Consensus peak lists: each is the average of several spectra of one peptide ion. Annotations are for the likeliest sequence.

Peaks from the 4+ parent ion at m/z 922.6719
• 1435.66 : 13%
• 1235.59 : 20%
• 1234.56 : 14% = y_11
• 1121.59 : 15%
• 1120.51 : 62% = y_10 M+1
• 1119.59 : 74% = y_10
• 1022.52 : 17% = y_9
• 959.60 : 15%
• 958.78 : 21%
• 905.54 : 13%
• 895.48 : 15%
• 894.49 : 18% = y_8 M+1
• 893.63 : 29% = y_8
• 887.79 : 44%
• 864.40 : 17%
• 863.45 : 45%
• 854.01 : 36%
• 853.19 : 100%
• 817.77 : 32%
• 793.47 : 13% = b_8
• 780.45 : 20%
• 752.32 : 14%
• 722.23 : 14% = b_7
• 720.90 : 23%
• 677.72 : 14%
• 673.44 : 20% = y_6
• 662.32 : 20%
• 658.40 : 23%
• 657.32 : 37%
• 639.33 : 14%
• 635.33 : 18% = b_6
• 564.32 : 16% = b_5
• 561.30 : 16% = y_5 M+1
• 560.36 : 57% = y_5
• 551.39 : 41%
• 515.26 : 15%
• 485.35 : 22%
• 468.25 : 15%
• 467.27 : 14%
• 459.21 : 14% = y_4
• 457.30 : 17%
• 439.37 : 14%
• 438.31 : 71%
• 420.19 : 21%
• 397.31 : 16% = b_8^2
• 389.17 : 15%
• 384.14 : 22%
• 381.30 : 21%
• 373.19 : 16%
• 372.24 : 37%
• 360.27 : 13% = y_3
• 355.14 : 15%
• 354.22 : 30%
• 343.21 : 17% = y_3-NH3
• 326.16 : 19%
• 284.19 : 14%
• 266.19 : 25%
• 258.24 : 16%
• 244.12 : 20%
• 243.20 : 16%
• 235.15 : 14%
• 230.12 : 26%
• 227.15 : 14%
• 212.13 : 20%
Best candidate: SPQHNASAFDAN[Deamidated]GFYC[Carbamidomethyl]SGDLISIDPEGYITVQGR
Conf.: 90%
PTMs: deamidation on N12 and carbamidomethylation on C16
Molecular formula: C160H235N43O56S
Monoisotopic mass: 3686.6584 Da
Matched intensity: 28%
Cleavages seen: 12 of 33
Species: Escherichia coli
Stretches of unproven order: S1-N5, F9-I23, G27-Y28, Q32-R34

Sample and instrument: The material is from Escherichia coli. The fragments were produced by HCD. Fragment m/z values are accurate only to about 0.5.